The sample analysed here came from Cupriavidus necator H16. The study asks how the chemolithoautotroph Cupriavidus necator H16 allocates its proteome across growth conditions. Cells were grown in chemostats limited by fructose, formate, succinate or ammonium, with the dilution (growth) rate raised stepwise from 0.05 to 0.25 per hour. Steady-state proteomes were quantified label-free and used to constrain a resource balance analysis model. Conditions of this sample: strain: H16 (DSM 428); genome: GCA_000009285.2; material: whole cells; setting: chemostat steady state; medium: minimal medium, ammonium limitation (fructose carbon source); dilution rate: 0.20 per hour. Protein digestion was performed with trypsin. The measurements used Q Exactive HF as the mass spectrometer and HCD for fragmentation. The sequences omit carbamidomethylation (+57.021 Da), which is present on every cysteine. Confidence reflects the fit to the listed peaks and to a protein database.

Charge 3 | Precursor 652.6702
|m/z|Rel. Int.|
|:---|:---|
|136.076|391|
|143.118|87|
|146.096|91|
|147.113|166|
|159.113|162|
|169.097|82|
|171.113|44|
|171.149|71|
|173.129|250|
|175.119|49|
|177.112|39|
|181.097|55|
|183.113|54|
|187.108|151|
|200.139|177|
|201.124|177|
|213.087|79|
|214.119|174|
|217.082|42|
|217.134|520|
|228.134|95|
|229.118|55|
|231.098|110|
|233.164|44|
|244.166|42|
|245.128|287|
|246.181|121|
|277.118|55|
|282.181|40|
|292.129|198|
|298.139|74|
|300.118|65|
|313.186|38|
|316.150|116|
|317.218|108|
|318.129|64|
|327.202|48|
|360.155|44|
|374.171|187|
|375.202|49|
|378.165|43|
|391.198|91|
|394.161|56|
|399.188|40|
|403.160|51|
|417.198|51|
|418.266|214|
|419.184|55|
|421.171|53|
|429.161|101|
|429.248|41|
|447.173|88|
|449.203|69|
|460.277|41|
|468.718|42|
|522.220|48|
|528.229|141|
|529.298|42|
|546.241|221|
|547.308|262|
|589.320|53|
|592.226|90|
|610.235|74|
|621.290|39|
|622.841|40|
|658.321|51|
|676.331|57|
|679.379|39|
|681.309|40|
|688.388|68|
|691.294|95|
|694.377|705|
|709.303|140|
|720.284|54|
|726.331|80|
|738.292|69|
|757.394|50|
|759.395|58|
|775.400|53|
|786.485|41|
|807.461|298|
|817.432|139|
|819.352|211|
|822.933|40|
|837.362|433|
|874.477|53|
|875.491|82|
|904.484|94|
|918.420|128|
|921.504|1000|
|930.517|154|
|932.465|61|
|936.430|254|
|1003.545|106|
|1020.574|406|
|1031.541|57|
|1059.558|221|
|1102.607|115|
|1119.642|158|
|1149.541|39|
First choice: VSETEYQVVNLFETAVK, 0.99
Mods: none; Molecular formula: C88H138N20O30; Theoretical neutral mass: 1954.9888 Da; Error: -0.0 ppm; Explained intensity: 69%; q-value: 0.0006; Neutral mass: 1954.989 Da
Assigned peaks: 147.113 (y(1)+ +K), 246.181 (y(2)+ +V), 317.218 (y(3)+ +A), 159.113 (y(3)++), 418.266 (y(4)+ +T), 547.308 (y(5)+ +E), 694.377 (y(6)+ +F), 807.461 (y(7)+ +L), 921.504 (y(8)+ +N), 1020.574 (y(9)+ +V), 1119.642 (y(10)+ +V), 187.108 (b(2)+ +VS), 316.150 (b(3)+ +E), 417.198 (b(4)+ +T), 546.241 (b(5)+ +E), 709.303 (b(6)+ +Y), 837.362 (b(7)+ +Q), 936.430 (b(8)+ +V), 1149.541 (b(10)+ +VN), 201.124 (y(4)-NH3++), 529.298 (y(5)-H2O+), 904.484 (y(8)-NH3+), 1003.545 (y(9)-NH3+), 1102.607 (y(10)-NH3+), 169.097 (b(2)-H2O+), 298.139 (b(3)-H2O+), 399.188 (b(4)-H2O+), 528.229 (b(5)-H2O+), 691.294 (b(6)-H2O+), 819.352 (b(7)-H2O+), 918.420 (b(8)-H2O+), 681.309 (a(6)+), 143.118 (internal AV-CO), 171.113 (internal AV), 200.139 (internal QV-CO), 213.087 (internal ET-H2O), 214.119 (internal VN), 217.082 (internal SE), 228.134 (internal QV), 231.098 (internal ET), 277.118 (internal FE), 292.129 (internal YQ), 300.118 (internal SET-H2O), 313.186 (internal VVN), 318.129 (internal SET), 327.202 (internal QVV), 360.155 (internal FET-H2O), 375.202 (internal NLF), 378.165 (internal FET), 391.198 (internal YQV), 394.161 (internal TEY), 403.160 (internal EYQ-H2O), 421.171 (internal EYQ), 447.173 (internal SETE), 449.203 (internal FETA), 522.220 (internal TEYQ), 136.076 (immonium Y)